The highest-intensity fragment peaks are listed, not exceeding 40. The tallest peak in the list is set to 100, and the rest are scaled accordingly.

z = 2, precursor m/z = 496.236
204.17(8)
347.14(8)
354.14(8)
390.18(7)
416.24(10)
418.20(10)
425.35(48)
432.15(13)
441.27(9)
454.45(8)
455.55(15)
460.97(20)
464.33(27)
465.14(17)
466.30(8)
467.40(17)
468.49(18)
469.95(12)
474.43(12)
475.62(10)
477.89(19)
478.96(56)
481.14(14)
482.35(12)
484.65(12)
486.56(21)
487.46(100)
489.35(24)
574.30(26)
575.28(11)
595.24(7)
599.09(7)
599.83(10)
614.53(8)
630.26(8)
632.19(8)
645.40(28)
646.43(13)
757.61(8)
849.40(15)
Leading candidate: AAGM(ox)ASPWGK
Probability: 99%
Could also be: none in contention
PTMs: oxidation on M4 | Molecular formula: C43H66N12O13S | Backbone bonds with an ion: 5 of 9 | Protein match: Isoform 3 of Protein Wiz (WIZ, O95785-3) | Location: 314-323 | Species: Homo sapiens | Observed mass: 990.457 Da | Order not fixed by the main ion series: G3-M4, S6-W8, G9-K10
Peak annotations:
204.17(8) (y2)
347.14(8) (b4)
354.14(8) (?)
390.18(7) (?)
416.24(10) (?)
418.20(10) (b5)
425.35(48) (y8^2)
432.15(13) (?)
441.27(9) (?)
454.45(8) (?)
455.55(15) (?)
460.97(20) (y9^2)
464.33(27) (?)
465.14(17) (?)
466.30(8) (?)
467.40(17) (?)
468.49(18) (?)
469.95(12) (?)
474.43(12) (?)
475.62(10) (?)
477.89(19) (?)
478.96(56) (?)
481.14(14) (?)
482.35(12) (?)
484.65(12) (?)
486.56(21) (?)
487.46(100) (p-H2O^2)
489.35(24) (?)
574.30(26) (y5)
575.28(11) (y5 13C)
595.24(7) (?)
599.09(7) (?)
599.83(10) (?)
614.53(8) (?)
630.26(8) (?)
632.19(8) (?)
645.40(28) (y6)
646.43(13) (y6 13C)
757.61(8) (?)
849.40(15) (y8)

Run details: The sample originates from Homo sapiens. The proteins had been digested by trypsin. Spectra were acquired by CID fragmentation; the instrument was LTQ Orbitrap Velos. Expect fragment mass errors of up to 0.5 m/z.